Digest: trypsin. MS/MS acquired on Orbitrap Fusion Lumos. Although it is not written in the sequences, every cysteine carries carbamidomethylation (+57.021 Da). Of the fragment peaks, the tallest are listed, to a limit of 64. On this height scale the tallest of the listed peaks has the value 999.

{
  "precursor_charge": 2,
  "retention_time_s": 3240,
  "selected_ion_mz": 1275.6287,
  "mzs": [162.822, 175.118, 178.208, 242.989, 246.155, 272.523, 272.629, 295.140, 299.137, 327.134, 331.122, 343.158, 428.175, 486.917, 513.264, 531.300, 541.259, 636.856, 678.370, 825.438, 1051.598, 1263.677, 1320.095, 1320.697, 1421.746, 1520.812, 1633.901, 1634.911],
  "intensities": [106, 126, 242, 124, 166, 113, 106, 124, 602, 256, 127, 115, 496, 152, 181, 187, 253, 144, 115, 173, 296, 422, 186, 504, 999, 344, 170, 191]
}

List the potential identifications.
* YYYPTNDLVTGPDILFFWVAR | 99%

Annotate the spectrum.
- y1, 175.118
- y2, 246.155
- y4, 531.300
- y5, 678.370
- y6, 825.438
- y8, 1051.598
- y10, 1263.677
- y11, 1320.697
- y12, 1421.746
- y13, 1520.812
- y14, 1633.901
- b2, 327.134
- a2, 299.137
- internal FF, 295.140
- internal TND, 331.122
- internal NDL, 343.158
- internal PTND, 428.175
- internal PTNDL, 541.259
- y14 isotope, 1634.911

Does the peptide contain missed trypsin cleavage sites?
No site was missed.